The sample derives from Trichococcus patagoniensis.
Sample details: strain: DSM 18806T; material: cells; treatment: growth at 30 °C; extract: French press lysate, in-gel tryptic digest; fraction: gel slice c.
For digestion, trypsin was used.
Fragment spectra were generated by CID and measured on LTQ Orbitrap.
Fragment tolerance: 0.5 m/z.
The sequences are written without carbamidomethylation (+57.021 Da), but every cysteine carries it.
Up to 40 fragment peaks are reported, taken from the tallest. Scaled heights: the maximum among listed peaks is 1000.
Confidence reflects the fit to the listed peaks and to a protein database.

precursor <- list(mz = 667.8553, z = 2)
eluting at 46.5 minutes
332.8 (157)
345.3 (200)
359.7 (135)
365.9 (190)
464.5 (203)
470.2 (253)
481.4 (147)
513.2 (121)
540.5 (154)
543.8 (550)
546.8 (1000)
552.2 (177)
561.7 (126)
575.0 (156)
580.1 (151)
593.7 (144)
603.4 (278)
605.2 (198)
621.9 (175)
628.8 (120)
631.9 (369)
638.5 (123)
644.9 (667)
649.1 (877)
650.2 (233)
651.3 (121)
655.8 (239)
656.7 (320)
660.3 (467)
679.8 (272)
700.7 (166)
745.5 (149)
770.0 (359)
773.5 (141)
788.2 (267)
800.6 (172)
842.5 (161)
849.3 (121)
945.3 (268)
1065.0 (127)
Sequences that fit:
1. ELFGDILSDGIR, very strong
PTMs: none; Chemical formula: C59H95N15O20; Precursor error: +6.2 ppm; Explained intensity: 24%; Observed mass: 1333.696 Da
Interpreted peaks: y10^2+ or y5 (546.8) | y6 (660.3) | y11^2+ (603.4) | y9 (945.3) | b7 (788.2) | y7 (773.5)